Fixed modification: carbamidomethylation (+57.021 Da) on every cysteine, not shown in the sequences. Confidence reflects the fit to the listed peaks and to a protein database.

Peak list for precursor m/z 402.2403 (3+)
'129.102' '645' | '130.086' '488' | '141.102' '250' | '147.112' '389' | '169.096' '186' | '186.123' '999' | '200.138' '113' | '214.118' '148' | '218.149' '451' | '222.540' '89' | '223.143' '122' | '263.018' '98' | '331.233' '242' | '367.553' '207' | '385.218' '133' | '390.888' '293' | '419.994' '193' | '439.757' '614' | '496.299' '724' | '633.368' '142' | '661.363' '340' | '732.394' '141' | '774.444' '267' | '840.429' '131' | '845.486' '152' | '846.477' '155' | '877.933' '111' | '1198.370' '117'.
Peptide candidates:
- NVLDRYILAK 0.99
Modified residues: none | Molecular formula: C55H93N15O15 | Calculated mass: 1203.6976 Da | Precursor mass error: +1.3 ppm | Precursor neutral mass: 1203.699 Da | Stretches of unproven order: N1-V2, D4-I7
Ion assignments: 147.112 y(1)+ +K | 218.149 y(2)+ +A | 331.233 y(3)+ +L | 439.757 y(7)++ | 496.299 y(8)++ +L | 214.118 b(2)+ +NV | 129.102 y(1)-H2O+ | 130.086 y(1)-NH3+ | 200.138 y(2)-H2O+ | 186.123 a(2)+ | 385.218 internal LDR

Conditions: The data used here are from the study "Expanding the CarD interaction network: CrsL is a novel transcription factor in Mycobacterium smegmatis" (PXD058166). organism=Mycolicibacterium smegmatis. Digestion of the proteins employed trypsin. The spectra come from Orbitrap Fusion Lumos, and fragmentation was by HCD.